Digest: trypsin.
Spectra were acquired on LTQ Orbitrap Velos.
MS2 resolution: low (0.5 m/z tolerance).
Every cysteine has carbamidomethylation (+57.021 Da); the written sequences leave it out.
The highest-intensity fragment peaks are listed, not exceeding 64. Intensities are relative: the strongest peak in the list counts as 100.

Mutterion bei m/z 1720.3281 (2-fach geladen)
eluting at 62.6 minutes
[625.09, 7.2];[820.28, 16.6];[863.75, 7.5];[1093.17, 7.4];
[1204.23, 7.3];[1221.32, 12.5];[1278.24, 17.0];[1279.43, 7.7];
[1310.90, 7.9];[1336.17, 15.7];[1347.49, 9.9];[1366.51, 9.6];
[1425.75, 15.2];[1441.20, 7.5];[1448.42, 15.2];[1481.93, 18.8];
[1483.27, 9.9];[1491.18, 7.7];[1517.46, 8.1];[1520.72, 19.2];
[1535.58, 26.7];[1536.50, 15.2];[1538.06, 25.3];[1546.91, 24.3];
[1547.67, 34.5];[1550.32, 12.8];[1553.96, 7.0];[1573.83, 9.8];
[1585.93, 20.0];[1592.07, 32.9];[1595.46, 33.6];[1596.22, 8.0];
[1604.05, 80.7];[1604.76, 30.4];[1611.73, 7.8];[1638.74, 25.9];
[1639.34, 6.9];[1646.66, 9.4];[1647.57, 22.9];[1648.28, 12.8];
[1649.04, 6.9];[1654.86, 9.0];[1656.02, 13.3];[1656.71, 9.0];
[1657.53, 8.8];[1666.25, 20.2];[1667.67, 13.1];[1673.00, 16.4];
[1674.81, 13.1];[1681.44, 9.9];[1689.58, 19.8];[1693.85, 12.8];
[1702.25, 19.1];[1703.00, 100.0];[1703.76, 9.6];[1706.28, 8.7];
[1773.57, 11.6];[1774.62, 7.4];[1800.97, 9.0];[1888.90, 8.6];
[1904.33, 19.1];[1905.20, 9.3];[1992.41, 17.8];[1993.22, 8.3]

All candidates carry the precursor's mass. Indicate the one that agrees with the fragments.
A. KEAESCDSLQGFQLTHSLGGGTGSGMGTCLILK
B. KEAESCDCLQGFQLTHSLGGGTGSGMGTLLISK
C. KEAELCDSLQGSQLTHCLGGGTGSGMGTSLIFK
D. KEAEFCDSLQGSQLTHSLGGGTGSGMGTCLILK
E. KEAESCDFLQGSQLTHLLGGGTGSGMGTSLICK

KEAESCDCLQGFQLTHSLGGGTGSGMGTLLISK, listed as B. Matched b and y fragment ions: 7 for A, 19 for B, 7 for C, 4 for D and 6 for E.

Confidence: 95%
Explained peaks: 1535.58 y17, 1773.57 y19, 1310.90 y26^2, 1592.07 y31^2, 1656.02 y32^2, 820.28 b7, 1093.17 b9, 1278.24 b11, 1604.05 b31^2, 1204.23 b10-NH3, 1221.32 b10 or y13, 1448.42 y16 or y28^2, 1547.67 b30^2 or y30-H2O^2, 1279.43 b11 13C, 1774.62 y19 13C